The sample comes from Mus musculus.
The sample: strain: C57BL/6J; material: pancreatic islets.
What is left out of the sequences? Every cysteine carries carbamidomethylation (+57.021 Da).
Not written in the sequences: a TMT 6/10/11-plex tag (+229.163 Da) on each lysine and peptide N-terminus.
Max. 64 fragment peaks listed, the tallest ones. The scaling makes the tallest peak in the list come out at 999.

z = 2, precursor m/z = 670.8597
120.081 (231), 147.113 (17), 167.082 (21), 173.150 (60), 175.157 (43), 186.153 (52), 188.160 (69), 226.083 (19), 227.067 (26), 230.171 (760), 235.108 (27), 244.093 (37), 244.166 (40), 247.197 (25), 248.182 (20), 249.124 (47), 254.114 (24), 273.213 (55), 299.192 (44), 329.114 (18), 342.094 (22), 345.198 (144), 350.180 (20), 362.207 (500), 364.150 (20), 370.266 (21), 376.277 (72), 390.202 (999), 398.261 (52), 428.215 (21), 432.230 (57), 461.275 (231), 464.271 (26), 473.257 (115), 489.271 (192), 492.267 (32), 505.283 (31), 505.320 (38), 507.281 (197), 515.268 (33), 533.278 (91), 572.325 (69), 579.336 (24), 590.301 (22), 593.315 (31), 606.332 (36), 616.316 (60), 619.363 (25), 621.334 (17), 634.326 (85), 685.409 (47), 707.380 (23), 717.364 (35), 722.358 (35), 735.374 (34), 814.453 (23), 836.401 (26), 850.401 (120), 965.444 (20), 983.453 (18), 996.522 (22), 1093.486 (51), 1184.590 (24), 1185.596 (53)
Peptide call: none found
Precursor neutral mass: 1339.705 Da